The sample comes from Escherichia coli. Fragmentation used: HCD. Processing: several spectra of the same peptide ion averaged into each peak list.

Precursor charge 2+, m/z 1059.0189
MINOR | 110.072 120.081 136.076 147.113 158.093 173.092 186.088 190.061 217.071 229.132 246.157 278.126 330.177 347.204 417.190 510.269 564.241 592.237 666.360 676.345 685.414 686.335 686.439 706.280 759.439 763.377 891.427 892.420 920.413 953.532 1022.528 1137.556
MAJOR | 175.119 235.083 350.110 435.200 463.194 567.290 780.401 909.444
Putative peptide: C[Carbamidomethyl]VRAGGKHNDLENVGYTAR (99%)
PTMs: carbamidomethylation on C1
Calculated mass: 2116.0232 Da
Matched intensity: 39%
Backbone bonds with an ion: 10 of 18
From protein: Alanine--tRNA ligase (alaS, P00957)
Order taken from the database: C1-N9
Fragment assignments:
110.072  Imm-H
136.076  Imm-Y
158.093  y1-NH3
175.119  y1
186.088  internal-AGG
229.132  y2-NH3
246.157  y2
330.177  y3-NH3
347.204  y3
510.269  y4
567.290  y5
666.360  y6
763.377  y7-NH3
780.401  y7
891.427  y8-H2O
892.420  y8-NH3
909.444  y8
1022.528  y9
1137.556  y10